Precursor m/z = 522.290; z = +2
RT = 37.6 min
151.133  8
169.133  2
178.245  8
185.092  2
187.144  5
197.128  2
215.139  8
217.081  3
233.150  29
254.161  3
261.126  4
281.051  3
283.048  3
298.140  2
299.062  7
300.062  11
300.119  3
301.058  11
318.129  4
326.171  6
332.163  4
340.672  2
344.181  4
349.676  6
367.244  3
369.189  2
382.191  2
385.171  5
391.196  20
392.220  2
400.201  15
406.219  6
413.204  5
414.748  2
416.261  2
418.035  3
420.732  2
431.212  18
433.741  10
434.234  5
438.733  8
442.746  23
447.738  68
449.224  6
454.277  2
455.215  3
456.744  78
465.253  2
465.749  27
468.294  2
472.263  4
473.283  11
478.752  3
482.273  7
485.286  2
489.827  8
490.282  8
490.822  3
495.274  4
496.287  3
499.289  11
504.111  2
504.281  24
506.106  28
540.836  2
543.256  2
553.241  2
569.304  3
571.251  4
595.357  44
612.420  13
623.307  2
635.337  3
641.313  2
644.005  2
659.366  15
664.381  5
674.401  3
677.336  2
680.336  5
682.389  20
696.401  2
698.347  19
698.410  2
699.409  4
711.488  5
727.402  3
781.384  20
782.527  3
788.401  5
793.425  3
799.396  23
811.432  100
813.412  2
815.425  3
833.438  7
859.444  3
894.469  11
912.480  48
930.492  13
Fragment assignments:
| m/z | ion |
|---|---|
| 215.14 | y2-H2O |
| 217.08 | int(SE) |
| 233.15 | y2 |
| 254.16 | int(PR) |
| 300.12 | int(SET-H2O) |
| 318.13 | int(SET) |
| 344.18 | y3-H2O |
| 367.24 | b3 |
| 406.22 | b7 2+ |
| 431.21 | y4-H2O |
| 447.74 | b8-H2O 2+ |
| 449.22 | y4 |
| 456.74 | b8 2+ |
| 465.75 | y8 2+ |
| 468.29 | a4 |
| 482.27 | int(PREV) |
| 496.29 | b4 |
| 569.30 | int(PREVS) |
| 595.36 | b5 |
| 664.38 | b6-H2O |
| 677.34 | y6 |
| 682.39 | b6 |
| 698.35 | int(PREVSE) |
| 793.43 | b7-H2O |
| 811.43 | b7 |
| 815.43 | y7-H2O |
| 833.44 | y7 |
| 894.47 | b8-H2O |
| 912.48 | b8 |
| 930.49 | y8 |
Sequence: IPREVSETL
Posterior probability: 99%
Chemical formula: C45H78N12O16
Bond coverage: 8 of 8
Protein: SH2 domain-containing protein 3C (SH2D3C, Q8N5H7)
Location: 225-233
Order taken from the database: none

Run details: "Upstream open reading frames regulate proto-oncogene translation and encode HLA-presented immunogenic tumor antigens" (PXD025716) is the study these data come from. Source species: Homo sapiens. Conditions of this sample: material: CD34-enriched hematopoietic progenitor cells from mobilized blood; clinical group: benign (no hematological malignancy); extract: HLA class I peptides (W6/32 immunoaffinity); method: nano-LC-MS/MS, Orbitrap Fusion Lumos, CID, positive. The samples were not digested with a protease. The technique used to fragment the peptides was CID.